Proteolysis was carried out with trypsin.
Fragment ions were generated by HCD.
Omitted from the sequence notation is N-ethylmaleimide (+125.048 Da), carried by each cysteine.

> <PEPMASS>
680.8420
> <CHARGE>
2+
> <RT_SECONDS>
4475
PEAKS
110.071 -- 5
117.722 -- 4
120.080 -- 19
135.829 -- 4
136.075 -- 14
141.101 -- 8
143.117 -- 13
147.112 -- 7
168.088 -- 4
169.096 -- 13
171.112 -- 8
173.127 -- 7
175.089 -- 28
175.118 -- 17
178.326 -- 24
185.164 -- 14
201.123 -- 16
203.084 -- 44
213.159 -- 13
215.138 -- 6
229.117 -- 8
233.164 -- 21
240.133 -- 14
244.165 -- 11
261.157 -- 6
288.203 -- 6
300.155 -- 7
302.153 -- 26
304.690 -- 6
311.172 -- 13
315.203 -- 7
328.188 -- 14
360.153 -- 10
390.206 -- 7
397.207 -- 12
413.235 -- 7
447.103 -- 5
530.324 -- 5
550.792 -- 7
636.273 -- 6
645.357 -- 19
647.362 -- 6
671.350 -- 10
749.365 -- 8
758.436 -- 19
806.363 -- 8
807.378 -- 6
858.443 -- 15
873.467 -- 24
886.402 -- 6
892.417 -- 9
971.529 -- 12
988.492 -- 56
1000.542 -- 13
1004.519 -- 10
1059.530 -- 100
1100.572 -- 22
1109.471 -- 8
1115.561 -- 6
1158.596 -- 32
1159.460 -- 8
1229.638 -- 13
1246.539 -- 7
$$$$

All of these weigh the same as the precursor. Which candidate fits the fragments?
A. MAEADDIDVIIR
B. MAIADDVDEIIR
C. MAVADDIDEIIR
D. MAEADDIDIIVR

Answer: C
b and y ions matched in the spectrum: 5 for A, 7 for B, 12 for C and 4 for D.

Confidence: 99%
Peak identities:
1059.53  y9
988.49  y8
203.08  b2
1158.60  y10
175.09  a2
302.15  b3
873.47  y7
758.44  y6
645.36  y5
175.12  y1
201.12  internal-DI-CO
143.12  internal-AV-CO
1229.64  y11
171.11  internal-AV
229.12  internal-DI
288.20  y2
530.32  y4